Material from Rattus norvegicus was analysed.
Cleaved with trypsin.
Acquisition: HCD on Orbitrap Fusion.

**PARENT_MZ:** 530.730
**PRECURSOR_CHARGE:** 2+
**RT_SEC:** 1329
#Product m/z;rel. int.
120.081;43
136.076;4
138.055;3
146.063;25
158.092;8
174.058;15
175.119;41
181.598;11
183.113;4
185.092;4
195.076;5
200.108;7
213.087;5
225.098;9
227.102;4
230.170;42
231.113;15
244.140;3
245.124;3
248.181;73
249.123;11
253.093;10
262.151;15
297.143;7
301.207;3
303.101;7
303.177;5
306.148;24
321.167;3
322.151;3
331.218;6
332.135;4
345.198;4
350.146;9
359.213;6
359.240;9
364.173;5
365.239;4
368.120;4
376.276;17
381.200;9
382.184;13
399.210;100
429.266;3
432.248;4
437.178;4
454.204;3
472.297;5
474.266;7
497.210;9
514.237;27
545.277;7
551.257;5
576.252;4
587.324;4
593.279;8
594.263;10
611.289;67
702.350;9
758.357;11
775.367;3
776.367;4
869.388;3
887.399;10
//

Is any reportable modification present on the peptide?
Yes. On the peptide: acetylation on the N-terminus.

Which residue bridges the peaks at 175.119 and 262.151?
Peak-to-peak difference 87.032; matches serine (S), residue mass 87.032.

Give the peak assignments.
[(175.119, "y1 +R"), (262.151, "y2 +S"), (399.210, "y3 +H"), (514.237, "y4 +D"), (611.289, "y5 +P"), (306.148, "y5^2+"), (758.357, "y6 +F"), (887.399, "y7 +E"), (174.058, "b1 +(ac)-M"), (303.101, "b2 +E"), (158.092, "y1-NH3"), (244.140, "y2-H2O"), (245.124, "y2-NH3"), (381.200, "y3-H2O"), (382.184, "y3-NH3"), (497.210, "y4-NH3"), (593.279, "y5-H2O"), (594.263, "y5-NH3"), (297.143, "y5-H2O^2+"), (869.388, "y7-H2O"), (146.063, "a1"), (185.092, "internal PD-CO"), (213.087, "internal PD"), (225.098, "internal HS"), (253.093, "internal DH"), (350.146, "internal PDH"), (437.178, "internal PDHS"), (120.081, "Imm-F")]

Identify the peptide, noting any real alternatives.
(ac)-MEFPDHSR
Assignment confidence: very strong